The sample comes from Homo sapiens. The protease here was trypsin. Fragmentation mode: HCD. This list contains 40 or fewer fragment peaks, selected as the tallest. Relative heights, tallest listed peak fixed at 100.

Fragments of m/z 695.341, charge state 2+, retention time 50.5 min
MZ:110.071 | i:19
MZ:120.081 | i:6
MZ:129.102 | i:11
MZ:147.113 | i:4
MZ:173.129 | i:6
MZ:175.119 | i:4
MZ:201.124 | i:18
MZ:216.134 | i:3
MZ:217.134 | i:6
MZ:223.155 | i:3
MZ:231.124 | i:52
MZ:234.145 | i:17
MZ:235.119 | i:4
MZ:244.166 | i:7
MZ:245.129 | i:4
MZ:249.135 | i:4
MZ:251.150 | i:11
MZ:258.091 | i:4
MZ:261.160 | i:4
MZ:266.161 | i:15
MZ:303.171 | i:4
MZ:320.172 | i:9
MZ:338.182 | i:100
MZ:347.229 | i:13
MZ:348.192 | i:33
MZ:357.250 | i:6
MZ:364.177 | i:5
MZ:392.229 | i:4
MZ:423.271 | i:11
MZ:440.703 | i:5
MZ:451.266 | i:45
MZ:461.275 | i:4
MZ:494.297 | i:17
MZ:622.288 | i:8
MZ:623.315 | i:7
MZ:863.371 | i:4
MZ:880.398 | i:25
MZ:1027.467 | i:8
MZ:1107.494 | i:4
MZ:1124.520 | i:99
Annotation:
Imm-H	110.071
Imm-F	120.081
y1	175.119
internal PF-CO	217.134
internal HP	235.119
internal PF	245.129
b2-NH3	249.135
internal PC(+57.02)	258.091
b2	266.161
y2-H2O	320.172
y2	338.182
y7(2+)	440.703
y10-H2O(2+)	622.288
y5	623.315
y7-NH3	863.371
y7	880.398
y8	1027.467
y9-NH3	1107.494
y9	1124.520
Interpretation: KHPFPC(+57.02)PTSYR (99%)
Share of listed intensity explained: 55%; Backbone bonds with an ion: 6 of 10; From protein: NADPH--cytochrome P450 reductase (POR, P16435); Position in protein: 358-368; Order not fixed by the main ion series: K1-H2, P5-C6, P7-S9